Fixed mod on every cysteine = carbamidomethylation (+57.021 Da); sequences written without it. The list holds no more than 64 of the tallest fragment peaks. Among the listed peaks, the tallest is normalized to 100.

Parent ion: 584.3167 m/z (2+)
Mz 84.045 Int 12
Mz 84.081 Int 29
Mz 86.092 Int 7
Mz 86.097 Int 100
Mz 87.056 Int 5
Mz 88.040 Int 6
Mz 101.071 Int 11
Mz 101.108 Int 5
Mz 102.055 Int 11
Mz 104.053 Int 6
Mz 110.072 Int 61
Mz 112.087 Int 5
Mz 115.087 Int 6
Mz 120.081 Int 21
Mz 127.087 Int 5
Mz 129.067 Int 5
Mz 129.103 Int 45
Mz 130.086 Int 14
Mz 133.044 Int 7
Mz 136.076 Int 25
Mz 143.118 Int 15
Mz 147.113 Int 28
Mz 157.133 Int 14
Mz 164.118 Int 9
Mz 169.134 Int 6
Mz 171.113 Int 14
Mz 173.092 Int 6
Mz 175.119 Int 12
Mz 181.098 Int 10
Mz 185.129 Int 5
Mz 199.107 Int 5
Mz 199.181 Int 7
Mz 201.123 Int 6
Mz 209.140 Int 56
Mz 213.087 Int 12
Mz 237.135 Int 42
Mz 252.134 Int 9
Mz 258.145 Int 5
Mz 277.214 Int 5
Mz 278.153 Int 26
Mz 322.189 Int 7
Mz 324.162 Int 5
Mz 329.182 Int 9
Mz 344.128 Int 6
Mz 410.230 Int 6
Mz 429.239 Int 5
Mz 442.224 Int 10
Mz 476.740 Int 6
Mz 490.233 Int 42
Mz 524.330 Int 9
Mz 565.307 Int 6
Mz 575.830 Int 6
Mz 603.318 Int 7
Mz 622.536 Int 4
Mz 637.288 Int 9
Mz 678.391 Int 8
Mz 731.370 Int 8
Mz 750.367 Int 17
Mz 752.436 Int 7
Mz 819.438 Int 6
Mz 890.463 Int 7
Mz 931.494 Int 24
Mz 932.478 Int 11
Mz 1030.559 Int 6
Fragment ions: 147.113 -> y1; 278.153 -> y2; 490.233 -> y4; 603.318 -> y5; 731.370 -> y7; 931.494 -> y9; 1030.559 -> y10; 237.135 -> b2; 324.162 -> b3; 565.307 -> b6; 678.391 -> b7; 890.463 -> b9; 129.103 -> y1-H2O; 130.086 -> y1-NH3; 209.140 -> a2; 101.071 -> GA-CO internal; 129.067 -> GA internal; 143.118 -> IG-CO internal; 157.133 -> AL-CO internal; 171.113 -> IG internal; 185.129 -> AL internal; 201.123 -> SI internal; 213.087 -> PD internal; 258.145 -> SIG internal; 329.182 -> SIGA internal; 344.128 -> PDM internal; 84.081 -> K-NH3 immonium; 86.097 -> L/I immonium; 88.040 -> D immonium; 101.108 -> K immonium; 104.053 -> M immonium; 110.072 -> H immonium
Top hit: HVSIGALPDMK [0.99]
PTMs: none
Calculated monoisotopic mass: 1166.6118 Da
Precursor mass error: +6.0 ppm
Share of listed intensity explained: 70%
Bonds covered: 8 of 10
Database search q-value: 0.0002

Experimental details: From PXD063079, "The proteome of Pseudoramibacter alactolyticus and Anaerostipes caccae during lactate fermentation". The study covers Anaerostipes caccae and Pseudoramibacter alactolyticus. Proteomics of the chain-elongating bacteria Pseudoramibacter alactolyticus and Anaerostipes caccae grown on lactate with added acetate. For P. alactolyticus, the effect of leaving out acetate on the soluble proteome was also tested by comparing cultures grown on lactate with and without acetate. Experimental condition: material: cells; time: mid-exponential phase. The digestion used trypsin. Instrument = Q Exactive; fragmentation = HCD.